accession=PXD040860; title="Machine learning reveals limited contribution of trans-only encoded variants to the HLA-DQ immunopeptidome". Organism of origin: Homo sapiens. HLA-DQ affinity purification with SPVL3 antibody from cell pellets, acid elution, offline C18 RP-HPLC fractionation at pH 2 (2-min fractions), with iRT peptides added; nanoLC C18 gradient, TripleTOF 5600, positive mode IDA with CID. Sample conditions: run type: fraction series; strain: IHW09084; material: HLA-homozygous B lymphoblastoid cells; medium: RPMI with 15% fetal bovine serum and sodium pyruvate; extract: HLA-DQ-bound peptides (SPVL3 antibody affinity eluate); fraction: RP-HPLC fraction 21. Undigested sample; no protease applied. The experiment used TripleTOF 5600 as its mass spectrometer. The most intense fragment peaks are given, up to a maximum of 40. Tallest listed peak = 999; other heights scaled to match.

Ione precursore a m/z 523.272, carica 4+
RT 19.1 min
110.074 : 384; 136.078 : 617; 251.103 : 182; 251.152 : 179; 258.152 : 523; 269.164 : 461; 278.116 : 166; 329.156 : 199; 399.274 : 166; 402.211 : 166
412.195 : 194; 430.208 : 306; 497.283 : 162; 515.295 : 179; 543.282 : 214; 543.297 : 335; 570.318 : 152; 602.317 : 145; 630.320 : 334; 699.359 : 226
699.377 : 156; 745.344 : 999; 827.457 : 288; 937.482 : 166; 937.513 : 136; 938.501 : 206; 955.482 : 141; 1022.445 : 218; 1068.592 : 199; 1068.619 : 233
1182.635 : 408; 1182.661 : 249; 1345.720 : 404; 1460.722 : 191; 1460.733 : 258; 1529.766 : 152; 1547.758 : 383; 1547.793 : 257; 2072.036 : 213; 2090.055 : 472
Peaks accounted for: imm(H) at 110.074, imm(Y) at 136.078, internal RT at 258.152, y2+ at 269.164, b3+ at 329.156, b4-H2O+ at 412.195, b4+ at 430.208, b5+ at 543.282, y5+ at 570.318, b6+ at 630.320, y6+ at 699.359, b7+ at 745.344, y7+ at 827.457, y8-H2O+ at 937.513, y8-NH3+ at 938.501, b9+ at 1022.445, y9+ at 1068.592, y10+ at 1182.635, y11+ at 1345.720, y12+ at 1460.733, y13-H2O+ at 1529.766, y13+ at 1547.758
Sequence: DGRTLSDYNIQKESTLHL
How sure: 99%
Bonds covered: 11 of 17; Stretches of unproven order: D1-R3, I10-Q11, S14-L16, H17-L18